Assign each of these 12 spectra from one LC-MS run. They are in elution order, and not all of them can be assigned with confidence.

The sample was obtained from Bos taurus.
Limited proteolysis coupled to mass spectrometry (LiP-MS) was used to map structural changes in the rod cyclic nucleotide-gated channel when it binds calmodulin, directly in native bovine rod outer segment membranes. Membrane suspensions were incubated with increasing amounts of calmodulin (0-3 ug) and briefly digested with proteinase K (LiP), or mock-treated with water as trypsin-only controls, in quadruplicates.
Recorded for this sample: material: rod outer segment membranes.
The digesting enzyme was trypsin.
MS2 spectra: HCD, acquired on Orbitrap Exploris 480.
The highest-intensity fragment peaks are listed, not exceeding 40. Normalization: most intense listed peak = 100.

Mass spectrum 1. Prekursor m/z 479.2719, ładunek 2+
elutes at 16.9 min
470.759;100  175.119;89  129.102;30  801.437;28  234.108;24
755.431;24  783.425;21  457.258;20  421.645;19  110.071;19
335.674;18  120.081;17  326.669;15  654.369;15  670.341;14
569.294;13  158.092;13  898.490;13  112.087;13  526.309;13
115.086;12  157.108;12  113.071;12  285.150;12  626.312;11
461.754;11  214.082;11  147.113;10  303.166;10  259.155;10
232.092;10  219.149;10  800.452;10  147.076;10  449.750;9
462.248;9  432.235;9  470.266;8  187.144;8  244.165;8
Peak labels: 175.119 y1 | 526.309 y4 | 654.369 y5 | 801.437 y6 | 432.235 b3 | 569.294 b4 | 285.150 b4 2+ | 670.341 b5 | 335.674 b5 2+ | 783.425 b6 | 157.108 y1-H2O | 158.092 y1-NH3 | 326.669 b5-H2O 2+ | 755.431 a6 | 470.266 parent-H2O 2+ | 470.759 parent-NH3 2+ | 110.071 Imm-H | 112.087 Imm-R-NH3 | 120.081 Imm-F
Candidate sequences:
1) RFQHTIR (confidence 0.99)
Molecular formula: C42H68N16O10
Intensity explained: 63%
From protein: Retinal-specific phospholipid-transporting ATPase ABCA4 (ABCA4, F1MWM0)

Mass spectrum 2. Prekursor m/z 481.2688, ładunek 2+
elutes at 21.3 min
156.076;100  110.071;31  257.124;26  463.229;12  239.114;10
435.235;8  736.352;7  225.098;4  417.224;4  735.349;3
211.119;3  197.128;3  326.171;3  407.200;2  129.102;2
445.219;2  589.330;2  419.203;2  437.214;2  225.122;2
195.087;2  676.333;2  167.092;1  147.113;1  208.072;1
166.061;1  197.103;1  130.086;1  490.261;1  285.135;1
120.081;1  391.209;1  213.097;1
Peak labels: 147.113 y1 | 490.261 y4 | 589.330 y5 | 129.102 y1-H2O | 130.086 y1-NH3
Candidate sequences:
1) ASTLVTNQK (confidence 0.90)
Molecular formula: C40H72N12O15
Intensity explained: 3%

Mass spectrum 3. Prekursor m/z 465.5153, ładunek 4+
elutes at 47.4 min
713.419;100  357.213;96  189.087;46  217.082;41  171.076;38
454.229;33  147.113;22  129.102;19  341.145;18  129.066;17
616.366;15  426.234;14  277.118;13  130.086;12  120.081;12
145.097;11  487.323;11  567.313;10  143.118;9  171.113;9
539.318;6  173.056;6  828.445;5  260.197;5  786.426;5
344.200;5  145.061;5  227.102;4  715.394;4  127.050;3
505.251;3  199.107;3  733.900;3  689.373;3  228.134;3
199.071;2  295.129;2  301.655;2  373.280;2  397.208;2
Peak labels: 147.113 y1 | 454.229 y8 2+ | 733.900 b13 2+ | 129.102 y1-H2O | 130.086 y1-NH3 | 786.426 y14-H2O 2+ | 120.081 Imm-F
Candidate sequences:
1) IRKPTLDKPSSENFVK (confidence 0.60)

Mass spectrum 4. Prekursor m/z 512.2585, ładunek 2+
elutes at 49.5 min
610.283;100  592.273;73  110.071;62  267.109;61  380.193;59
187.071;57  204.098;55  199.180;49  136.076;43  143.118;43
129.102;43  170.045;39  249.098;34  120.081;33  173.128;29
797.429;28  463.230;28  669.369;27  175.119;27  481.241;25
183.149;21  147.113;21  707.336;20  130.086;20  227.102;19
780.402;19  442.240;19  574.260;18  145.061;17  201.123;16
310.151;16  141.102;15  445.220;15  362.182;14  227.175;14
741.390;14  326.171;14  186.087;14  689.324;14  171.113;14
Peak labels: 204.098 y2 | 267.109 b2 | 380.193 b3 | 481.241 b4 | 610.283 b5 | 707.336 b6 | 186.087 y2-H2O | 187.071 y2-NH3 | 249.098 b2-H2O | 362.182 b3-H2O | 463.230 b4-H2O | 592.273 b5-H2O | 689.324 b6-H2O | 227.102 int. EP | 110.071 Imm-H
Candidate sequences:
1) EHLTEPLNA (confidence 0.99)
Molecular formula: C44H70N12O16
Intensity explained: 51%
From protein: CKLF like MARVEL transmembrane domain containing 6 (CMTM6, F1N680)

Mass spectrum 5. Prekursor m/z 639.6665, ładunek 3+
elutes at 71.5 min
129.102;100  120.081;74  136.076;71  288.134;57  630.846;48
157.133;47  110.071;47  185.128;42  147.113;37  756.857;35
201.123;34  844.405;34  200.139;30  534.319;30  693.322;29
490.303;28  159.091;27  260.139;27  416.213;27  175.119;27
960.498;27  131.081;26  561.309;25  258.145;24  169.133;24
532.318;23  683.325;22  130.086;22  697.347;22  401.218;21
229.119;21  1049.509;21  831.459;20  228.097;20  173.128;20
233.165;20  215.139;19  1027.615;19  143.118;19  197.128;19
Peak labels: 147.113 y1 | 831.459 y7 | 960.498 y8 | 844.405 b8 | 129.102 y1-H2O | 130.086 y1-NH3
Candidate sequences:
1) KVDDDLGTIENLEEAKK (confidence 0.90)
Molecular formula: C81H137N21O32
Intensity explained: 19%
From protein: Myosin-10 (MYH10, Q27991)

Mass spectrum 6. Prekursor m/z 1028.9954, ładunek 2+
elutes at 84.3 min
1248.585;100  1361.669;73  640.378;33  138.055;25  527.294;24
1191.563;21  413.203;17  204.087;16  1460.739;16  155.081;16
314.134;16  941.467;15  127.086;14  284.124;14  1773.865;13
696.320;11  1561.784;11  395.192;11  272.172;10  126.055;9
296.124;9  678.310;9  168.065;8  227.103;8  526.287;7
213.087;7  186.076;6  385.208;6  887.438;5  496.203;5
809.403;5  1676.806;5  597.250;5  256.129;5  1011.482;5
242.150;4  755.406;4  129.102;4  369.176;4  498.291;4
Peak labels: 272.172 y2 | 527.294 y5 | 640.378 y6 | 755.406 y7 | 941.467 y9 | 1191.563 y11 | 1248.585 y12 | 1361.669 y13 | 1460.739 y14 | 1561.784 y15 | 1676.806 y16 | 1773.865 y17 | 887.438 y17 2+ | 155.081 b2 | 284.124 b3 | 496.203 b5 | 597.250 b6 | 696.320 b7 | 809.403 b8 | 678.310 b7-H2O | 1011.482 b10-H2O | 127.086 a2 | 256.129 a3 | 213.087 int. PD | 227.103 int. PE | 296.124 int. PDT-H2O | 314.134 int. PDT | 413.203 int. PDTV | 526.287 int. PDTVI
Candidate sequences:
1) GPEPDTVIGYSGEDLPSAPR (confidence 0.99)
Molecular formula: C89H137N23O33
Intensity explained: 83%
From protein: Neurofascin (NFASC, A0A3Q1MFX0)

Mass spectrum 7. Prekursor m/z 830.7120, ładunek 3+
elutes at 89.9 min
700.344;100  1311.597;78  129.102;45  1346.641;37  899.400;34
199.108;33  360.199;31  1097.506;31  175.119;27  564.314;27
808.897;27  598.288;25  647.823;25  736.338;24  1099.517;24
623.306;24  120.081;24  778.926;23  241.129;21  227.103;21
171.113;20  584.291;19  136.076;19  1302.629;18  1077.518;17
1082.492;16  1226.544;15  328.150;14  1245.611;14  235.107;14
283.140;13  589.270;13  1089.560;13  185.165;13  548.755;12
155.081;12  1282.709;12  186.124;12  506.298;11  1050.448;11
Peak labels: 175.119 y1 | 360.199 y3 | 589.270 y5 | 736.338 y6 | 899.400 y7 | 1099.517 y9 | 1311.597 y11 | 199.108 b2 | 328.150 b3 | 1082.492 y9-NH3 | 171.113 a2 | 120.081 Imm-F | 136.076 Imm-Y
Candidate sequences:
1) TPEFEEFNGKPDSLYFNDGQR (confidence 0.90)
Molecular formula: C111H156N28O38
Intensity explained: 37%
From protein: Anoctamin (ANO6, A0AAA9TAV4)

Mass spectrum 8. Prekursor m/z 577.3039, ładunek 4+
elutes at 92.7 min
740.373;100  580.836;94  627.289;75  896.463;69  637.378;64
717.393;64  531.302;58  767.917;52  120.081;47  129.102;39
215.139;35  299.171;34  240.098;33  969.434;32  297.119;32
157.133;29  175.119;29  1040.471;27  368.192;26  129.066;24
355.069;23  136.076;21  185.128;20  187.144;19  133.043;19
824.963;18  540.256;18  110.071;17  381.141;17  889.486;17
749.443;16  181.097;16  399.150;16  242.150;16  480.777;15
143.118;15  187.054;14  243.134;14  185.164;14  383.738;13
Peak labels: 175.119 y1 | 383.738 y6 2+ | 480.777 y8 2+ | 531.302 y9 2+ | 580.836 y10 2+ | 637.378 y11 2+ | 717.393 y12 2+ | 767.917 y13 2+ | 749.443 y6-NH3 | 399.150 b4-H2O | 110.071 Imm-H | 133.043 Imm-C(cam)
Candidate sequences:
1) EGETLELTC(cam)LVTGHPRPQIR (confidence 0.90)
Molecular formula: C98H164N30O32S
Intensity explained: 35%
From protein: MAM domain-containing glycosylphosphatidylinositol anchor protein 2 (MDGA2, A0AAA9TTY6)

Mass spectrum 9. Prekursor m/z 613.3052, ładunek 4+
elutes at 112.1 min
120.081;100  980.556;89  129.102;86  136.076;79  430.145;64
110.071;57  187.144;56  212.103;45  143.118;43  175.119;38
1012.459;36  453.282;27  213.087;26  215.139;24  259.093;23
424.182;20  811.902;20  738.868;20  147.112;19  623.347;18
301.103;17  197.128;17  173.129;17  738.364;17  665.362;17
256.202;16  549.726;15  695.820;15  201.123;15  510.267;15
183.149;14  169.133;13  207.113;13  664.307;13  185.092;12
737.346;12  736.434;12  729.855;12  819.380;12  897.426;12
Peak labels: 175.119 y1 | 510.267 y4 | 623.347 y5 | 736.434 y6 | 980.556 y8 | 738.364 y12 2+ | 811.902 y13 2+ | 453.282 b4 | 665.362 b6 | 729.855 y12-NH3 2+ | 185.092 int. PD-CO | 187.144 int. LT-CO | 197.128 int. LT-H2O | 212.103 int. PN | 213.087 int. PD | 215.139 int. LT | 424.182 int. PNPD | 110.071 Imm-H | 120.081 Imm-F | 136.076 Imm-Y | 738.868 y12 2+ M+1
Candidate sequences:
1) KIPNPDYFEDNHPFLLTSFR (confidence 0.90)
Molecular formula: C115H164N28O32
Intensity explained: 61%

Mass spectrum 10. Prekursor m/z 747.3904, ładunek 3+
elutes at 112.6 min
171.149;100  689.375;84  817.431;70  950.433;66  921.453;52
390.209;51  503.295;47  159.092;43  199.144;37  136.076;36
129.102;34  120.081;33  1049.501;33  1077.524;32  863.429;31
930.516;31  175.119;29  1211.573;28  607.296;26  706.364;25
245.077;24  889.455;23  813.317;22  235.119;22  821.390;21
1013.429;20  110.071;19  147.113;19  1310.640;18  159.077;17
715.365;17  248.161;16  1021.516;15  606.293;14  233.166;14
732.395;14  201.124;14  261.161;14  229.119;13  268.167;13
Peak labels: 175.119 y1 | 390.209 y3 | 503.295 y4 | 689.375 y5 | 817.431 y6 | 930.516 y7 | 921.453 y16 2+ | 1021.516 y18 2+ | 199.144 b2 | 1211.573 b12 | 606.293 b12 2+ | 1310.640 b13 | 889.455 y16-CH4SO 2+ | 268.167 b3-H2O | 171.149 a2 | 159.077 int. TG | 201.124 int. SI | 235.119 int. PH | 110.071 Imm-H | 159.092 Imm-W
Candidate sequences:
1) VVSIPHAM(ox)TGSDVLQWISQR (confidence 0.90)
Molecular formula: C98H158N28O30S
Intensity explained: 59%
From protein: Regulator of G-protein signaling 9 (RGS9, O46469)
Another precursor seems to contribute: HVQNQVDEVIDVMQENITK, 3+, precursor 747.04. Ions: 147.113 y1 | 248.161 y2 | 607.296 b5 | 706.364 b6 | 821.390 b7 | 863.429 y7 | 950.433 b8 | 1049.501 b9 | 1077.524 y9

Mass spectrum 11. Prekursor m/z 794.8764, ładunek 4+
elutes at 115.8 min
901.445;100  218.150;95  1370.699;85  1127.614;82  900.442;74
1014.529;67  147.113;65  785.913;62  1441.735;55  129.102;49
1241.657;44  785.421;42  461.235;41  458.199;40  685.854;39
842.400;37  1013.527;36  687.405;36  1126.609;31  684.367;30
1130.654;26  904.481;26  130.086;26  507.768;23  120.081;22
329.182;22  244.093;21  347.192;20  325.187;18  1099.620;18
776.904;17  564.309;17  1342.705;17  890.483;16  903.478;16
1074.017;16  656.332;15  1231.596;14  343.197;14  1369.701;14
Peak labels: 147.113 y1 | 656.332 y6 | 842.400 y8 | 1231.596 y11 | 1074.017 y19 2+ | 343.197 b3 | 129.102 y1-H2O | 130.086 y1-NH3 | 325.187 b3-H2O | 120.081 Imm-F
Candidate sequences:
1) ITQLSEDDQGTYLC(cam)HAIFELGESEGHVK (confidence 0.90)
Molecular formula: C137H210N36O49S
Intensity explained: 19%
From protein: Embigin (EMB, A0AAA9SGX1)

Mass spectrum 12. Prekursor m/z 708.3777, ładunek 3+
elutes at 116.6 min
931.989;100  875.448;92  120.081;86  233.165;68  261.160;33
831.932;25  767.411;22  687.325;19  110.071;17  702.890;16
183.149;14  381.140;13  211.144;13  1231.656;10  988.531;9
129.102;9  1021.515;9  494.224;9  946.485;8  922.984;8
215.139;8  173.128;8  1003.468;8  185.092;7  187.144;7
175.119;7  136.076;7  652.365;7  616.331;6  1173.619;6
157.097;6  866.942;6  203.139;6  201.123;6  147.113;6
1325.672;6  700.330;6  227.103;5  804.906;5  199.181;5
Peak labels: 175.119 y1 | 652.365 y10 2+ | 702.890 y11 2+ | 767.411 y12 2+ | 831.932 y13 2+ | 875.448 y14 2+ | 931.989 y15 2+ | 988.531 y16 2+ | 261.160 b2 | 946.485 y7-NH3 | 1173.619 y9-NH3 | 866.942 y14-NH3 2+ | 922.984 y15-H2O 2+ | 233.165 a2 | 173.128 int. LS-CO | 187.144 int. TL-CO | 201.123 int. LS | 215.139 int. TL | 120.081 Imm-F | 136.076 Imm-Y
Candidate sequences:
1) FLLSEETLNIYQNLNRR (confidence 0.99)
Molecular formula: C94H151N27O29
Intensity explained: 75%
From protein: Rod cGMP-specific 3',5'-cyclic phosphodiesterase subunit beta (PDE6B, P23439)